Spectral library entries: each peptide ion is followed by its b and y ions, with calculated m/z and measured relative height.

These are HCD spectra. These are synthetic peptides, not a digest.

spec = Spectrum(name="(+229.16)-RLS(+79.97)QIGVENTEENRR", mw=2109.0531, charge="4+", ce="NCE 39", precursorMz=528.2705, MZ=[166.114, 175.119, 193.639, 223.135, 250.181, 287.656, 333.681, 352.178, 386.271, 402.702, 445.263, 454.252, 459.723, 482.763, 524.244, 532.297, 573.779, 596.818, 602.289, 658.831, 722.861], rel_int=[3, 54, 23, 32, 5, 20, 3, 4, 8, 6, 7, 5, 23, 11, 24, 7, 9, 8, 100, 26, 5], label=["y2^2+", "y1", "b1^2+", "y3^2+", "b2^2+", "y4^2+", "b3^2+", "y5^2+", "b1", "y6^2+", "y3", "b5^2+", "y7^2+", "b6^2+", "y8^2+", "b7^2+", "y9^2+", "b8^2+", "y10^2+", "y11^2+", "y12^2+"])

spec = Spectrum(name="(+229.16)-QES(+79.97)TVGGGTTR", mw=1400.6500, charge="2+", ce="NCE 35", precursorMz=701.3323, MZ=[175.119, 276.167, 358.229, 487.271, 491.257, 548.279, 647.347, 748.395], rel_int=[100, 18, 70, 52, 15, 49, 25, 59], label=["y1", "y2", "b1", "b2", "y5", "y6", "y7", "y8"])

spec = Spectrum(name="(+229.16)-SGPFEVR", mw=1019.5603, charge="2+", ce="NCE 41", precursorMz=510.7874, MZ=[175.119, 274.187, 317.202, 324.179, 374.224, 403.230, 471.276, 550.298, 618.345, 647.351, 704.373, 747.387], rel_int=[83, 100, 20, 1, 54, 2, 6, 2, 46, 7, 14, 59], label=["y1", "y2", "b1", "y5^2+", "b2", "y3", "b3", "y4", "b4", "y5", "y6", "b5"])

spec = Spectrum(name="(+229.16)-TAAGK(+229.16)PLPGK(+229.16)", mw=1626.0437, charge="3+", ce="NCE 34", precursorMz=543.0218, MZ=[331.218, 376.276, 402.255, 433.297, 444.289, 473.292, 492.816, 530.350, 549.358, 577.887, 613.405, 626.395, 643.434, 648.924, 740.487], rel_int=[12, 10, 10, 5, 86, 6, 4, 100, 95, 5, 21, 3, 9, 30, 48], label=["b1", "y1", "b2", "y2", "b5^2+", "b3", "b6^2+", "y3", "b7^2+", "y7^2+", "y8^2+", "b9^2+", "y4", "y9^2+", "y5"])

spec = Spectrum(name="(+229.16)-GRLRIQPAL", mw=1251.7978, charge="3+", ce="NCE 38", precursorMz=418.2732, MZ=[132.102, 203.139, 222.150, 300.192, 356.743, 413.285, 443.293, 477.314, 525.840, 541.334, 556.377, 561.359, 697.436, 810.520], rel_int=[23, 5, 12, 11, 40, 100, 4, 56, 18, 2, 4, 5, 2, 4], label=["y1", "y2", "b2^2+", "y3", "b4^2+", "b5^2+", "b2", "b6^2+", "b7^2+", "y5", "b3", "b8^2+", "y6", "y7"])

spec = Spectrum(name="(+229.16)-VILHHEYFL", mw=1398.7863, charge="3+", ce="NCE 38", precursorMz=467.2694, MZ=[132.102, 279.170, 329.239, 346.736, 415.266, 442.323, 479.787, 555.407, 561.319, 692.466], rel_int=[28, 8, 17, 8, 56, 27, 100, 55, 20, 81], label=["y1", "y2", "b1", "b4^2+", "b5^2+", "b2", "b6^2+", "b3", "b7^2+", "b4"])